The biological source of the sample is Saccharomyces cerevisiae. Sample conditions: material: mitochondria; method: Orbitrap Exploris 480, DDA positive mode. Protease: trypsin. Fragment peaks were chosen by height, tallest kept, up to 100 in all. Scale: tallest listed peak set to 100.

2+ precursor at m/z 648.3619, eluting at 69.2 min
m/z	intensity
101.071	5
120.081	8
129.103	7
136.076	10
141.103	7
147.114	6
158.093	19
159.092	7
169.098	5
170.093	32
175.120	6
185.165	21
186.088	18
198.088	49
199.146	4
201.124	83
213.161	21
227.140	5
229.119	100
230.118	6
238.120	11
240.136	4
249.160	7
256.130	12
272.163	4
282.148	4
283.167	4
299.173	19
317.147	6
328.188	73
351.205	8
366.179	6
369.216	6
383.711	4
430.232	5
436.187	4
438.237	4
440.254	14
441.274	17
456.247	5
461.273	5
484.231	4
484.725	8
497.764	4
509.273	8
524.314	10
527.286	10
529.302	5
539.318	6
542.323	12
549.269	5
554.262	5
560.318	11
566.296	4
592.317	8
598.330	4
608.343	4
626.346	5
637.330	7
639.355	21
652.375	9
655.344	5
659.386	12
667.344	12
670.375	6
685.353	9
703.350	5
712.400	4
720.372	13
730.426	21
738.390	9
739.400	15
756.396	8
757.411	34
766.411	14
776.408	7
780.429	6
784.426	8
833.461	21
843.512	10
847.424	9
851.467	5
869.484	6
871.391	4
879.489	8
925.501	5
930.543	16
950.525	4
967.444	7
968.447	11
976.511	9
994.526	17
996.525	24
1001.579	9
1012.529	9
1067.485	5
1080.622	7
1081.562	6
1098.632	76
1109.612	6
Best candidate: EVVALMGAHALGK, likely, 65%
Precursor neutral mass: 1294.709 Da
Peak assignments:
147.114: y1
784.426: y8
229.119: b2
328.188: b3
129.103: y1-H2O
566.296: b12-H2O++
201.124: a2
639.355: prec-H2O++